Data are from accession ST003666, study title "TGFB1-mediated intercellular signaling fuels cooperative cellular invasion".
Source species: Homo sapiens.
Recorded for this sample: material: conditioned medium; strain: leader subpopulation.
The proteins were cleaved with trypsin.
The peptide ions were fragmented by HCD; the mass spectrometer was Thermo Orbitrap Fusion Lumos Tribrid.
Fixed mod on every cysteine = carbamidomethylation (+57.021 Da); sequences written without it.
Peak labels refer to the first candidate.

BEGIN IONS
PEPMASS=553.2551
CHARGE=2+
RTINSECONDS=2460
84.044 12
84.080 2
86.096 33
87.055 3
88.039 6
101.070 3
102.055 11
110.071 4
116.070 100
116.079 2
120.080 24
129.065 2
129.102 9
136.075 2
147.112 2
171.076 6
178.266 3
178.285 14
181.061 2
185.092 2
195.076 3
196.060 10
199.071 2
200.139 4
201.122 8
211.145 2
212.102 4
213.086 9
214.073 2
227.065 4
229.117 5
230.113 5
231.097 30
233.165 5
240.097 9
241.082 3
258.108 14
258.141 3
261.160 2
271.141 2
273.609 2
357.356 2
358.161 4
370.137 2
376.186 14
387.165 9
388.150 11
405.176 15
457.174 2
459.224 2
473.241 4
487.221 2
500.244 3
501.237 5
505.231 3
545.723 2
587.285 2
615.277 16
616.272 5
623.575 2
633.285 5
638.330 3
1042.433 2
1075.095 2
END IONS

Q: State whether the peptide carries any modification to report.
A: None to report.

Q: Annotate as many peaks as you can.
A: 84.044 -> immonium E-H2O | 86.096 -> immonium L/I | 88.039 -> immonium D | 101.070 -> a1 | 102.055 -> immonium E | 116.070 -> y1 | 120.080 -> immonium F | 201.122 -> int(LD-CO) | 213.086 -> y2-H2O | 229.117 -> int(LD) | 230.113 -> a2 | 231.097 -> y2 | 233.165 -> int(FL-CO) | 240.097 -> b2-H2O | 241.082 -> b2-NH3 | 258.108 -> b2 | 261.160 -> int(FL) | 358.161 -> int(DIE) | 376.186 -> int(FLD) | 387.165 -> b3-H2O | 388.150 -> b3-NH3 | 405.176 -> b3 | 500.244 -> b4-H2O | 501.237 -> b4-NH3 | 505.231 -> int(EFLD) | 615.277 -> b5-H2O | 633.285 -> b5

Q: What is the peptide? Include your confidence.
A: QEFLDIEDP
Match confidence: 0.99

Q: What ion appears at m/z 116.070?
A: Ion: y1. m/z: 116.070. Corresponds to the last residue (P), charge 1+.

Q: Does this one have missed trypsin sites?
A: Zero missed sites.

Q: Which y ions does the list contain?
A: y1 and y2.

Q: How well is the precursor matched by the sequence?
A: The deviation from the calculated m/z of 553.2560 is -1.7 ppm.